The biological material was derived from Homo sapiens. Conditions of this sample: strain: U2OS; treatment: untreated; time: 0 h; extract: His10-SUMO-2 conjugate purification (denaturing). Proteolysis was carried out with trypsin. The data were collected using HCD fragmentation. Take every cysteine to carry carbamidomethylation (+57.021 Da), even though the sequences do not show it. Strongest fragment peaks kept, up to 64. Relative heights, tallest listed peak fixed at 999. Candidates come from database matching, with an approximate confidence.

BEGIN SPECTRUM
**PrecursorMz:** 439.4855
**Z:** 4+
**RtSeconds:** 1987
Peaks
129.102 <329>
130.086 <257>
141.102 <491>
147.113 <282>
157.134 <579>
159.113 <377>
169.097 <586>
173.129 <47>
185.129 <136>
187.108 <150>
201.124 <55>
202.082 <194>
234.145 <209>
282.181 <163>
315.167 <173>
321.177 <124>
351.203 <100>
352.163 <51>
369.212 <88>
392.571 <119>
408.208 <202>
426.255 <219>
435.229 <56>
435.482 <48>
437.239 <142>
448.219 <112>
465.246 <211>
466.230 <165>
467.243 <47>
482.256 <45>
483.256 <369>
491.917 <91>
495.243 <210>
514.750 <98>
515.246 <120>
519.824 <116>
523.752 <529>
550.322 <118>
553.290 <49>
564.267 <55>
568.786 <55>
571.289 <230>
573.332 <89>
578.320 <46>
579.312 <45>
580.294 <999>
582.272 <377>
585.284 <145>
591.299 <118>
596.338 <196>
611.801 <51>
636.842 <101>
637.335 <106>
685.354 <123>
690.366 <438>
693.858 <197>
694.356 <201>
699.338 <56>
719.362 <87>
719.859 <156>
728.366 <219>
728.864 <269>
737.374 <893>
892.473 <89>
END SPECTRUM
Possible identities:
1) PAISNILNRGHSSSSSK (0.99)
Mods: none
Molecular formula: C72H123N25O26
Source protein: Zinc finger protein 280C (ZNF280C, Q8ND82)
Measured neutral mass: 1753.913 Da
Residues the ladder does not order: N8-H11
Annotation: {"y(1)-18": 129.10, "y(1)-17": 130.09, "a(2)": 141.10, "y(1)": 147.11, "int. AI-28": 157.13, "b(2)": 169.10, "int. IS-28": 173.13, "int. AI": 185.13, "int. IS": 201.12, "int. SN": 202.08, "y(2)": 234.15, "b(3)": 282.18, "int. ISN": 315.17, "y(3)": 321.18, "b(4)-18": 351.20, "b(4)": 369.21, "y(4)": 408.21, "parent-17^4+": 435.23, "parent-17^4+ iso1": 435.48, "b(5)-18": 465.25, "b(5)-17": 466.23, "b(5)": 483.26, "y(14)^3+": 491.92, "y(5)": 495.24, "y(10)-18^2+": 514.75, "y(10)-17^2+": 515.25, "y(10)^2+": 523.75, "y(16)^3+": 553.29, "y(6)-18": 564.27, "y(11)-18^2+": 571.29, "b(6)-17": 579.31, "y(11)^2+": 580.29, "y(6)": 582.27, "b(6)": 596.34, "y(12)^2+": 636.84, "y(13)^2+": 693.86, "y(13)^2+ iso1": 694.36, "y(14)-18^2+": 728.37, "y(14)-17^2+": 728.86, "y(14)^2+": 737.37}